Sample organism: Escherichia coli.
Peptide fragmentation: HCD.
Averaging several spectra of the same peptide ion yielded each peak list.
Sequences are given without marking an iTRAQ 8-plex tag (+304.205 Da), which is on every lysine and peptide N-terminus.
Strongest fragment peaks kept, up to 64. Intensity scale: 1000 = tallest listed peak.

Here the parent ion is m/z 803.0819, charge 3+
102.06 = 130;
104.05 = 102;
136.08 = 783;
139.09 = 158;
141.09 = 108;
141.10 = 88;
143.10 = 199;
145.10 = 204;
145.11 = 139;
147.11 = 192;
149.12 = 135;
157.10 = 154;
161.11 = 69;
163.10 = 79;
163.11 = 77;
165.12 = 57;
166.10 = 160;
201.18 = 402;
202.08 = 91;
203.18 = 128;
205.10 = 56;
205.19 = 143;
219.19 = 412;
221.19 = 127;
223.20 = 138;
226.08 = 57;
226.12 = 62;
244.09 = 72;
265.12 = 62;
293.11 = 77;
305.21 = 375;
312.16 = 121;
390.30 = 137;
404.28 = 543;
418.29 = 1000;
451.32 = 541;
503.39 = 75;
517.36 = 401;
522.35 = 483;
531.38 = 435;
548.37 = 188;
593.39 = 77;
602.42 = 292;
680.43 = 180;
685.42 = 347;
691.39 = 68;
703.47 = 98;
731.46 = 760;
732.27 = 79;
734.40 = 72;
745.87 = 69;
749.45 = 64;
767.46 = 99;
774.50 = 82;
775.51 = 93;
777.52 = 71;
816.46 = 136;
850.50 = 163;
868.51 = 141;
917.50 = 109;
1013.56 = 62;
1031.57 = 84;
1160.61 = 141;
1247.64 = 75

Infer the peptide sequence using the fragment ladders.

Neutral precursor mass: 2406.224 Da, from m/z 803.0819 at charge 3+.

y fragments, read from the C-terminus, starting with one water and one proton (19.018):
y1 451.32: +432.30 = K(+304.21)
y2 522.35: +71.03 = A
y3 685.42: +163.07 = Y
y4 816.46: +131.04 = M
y5 917.50: +101.04 = T
Final y -> MH+: 1489.73 = a stretch of undetermined residues

b series (read from the N-terminus; start 1.007, a proton):
b1 404.28: +403.27 = V with the terminal +304.21
b2 517.36: +113.08 = L/I
b3 680.43: +163.07 = Y
b4 767.46: +87.03 = S
b5 868.51: +101.05 = T
b6 1031.57: +163.06 = Y
b7 1160.61: +129.04 = E
b8 1247.64: +87.03 = S

Between the cleavages of b 1247.64 and y 917.50, by the precursor mass: 243.10 = a mass that would fit D + Q, or E + N, or G + W

Sequence with mass gaps: VLYSTYES[243.10]TMYAK. Mass does not tell L from I, so L stands for either.

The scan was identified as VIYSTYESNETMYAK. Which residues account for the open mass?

NE accounts for the 243.10 gap (calc. 243.086).
The peptide's calculated mass is 2406.224 Da.

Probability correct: 99%
Identified fragments: 136.08 Imm-Y, 404.28 b1, 451.32 y1, 522.35 y2, 517.36 b2, 305.21 tag ion, 685.42 y3, 680.43 b3, 850.50 b5-H2O, 1160.61 b7, 868.51 b5, 816.46 y4, 102.06 Imm-E, 917.50 y5, 104.05 Imm-M, 767.46 b4, 1031.57 b6, 1247.64 b8, 749.45 b4-H2O, 1013.56 b6-H2O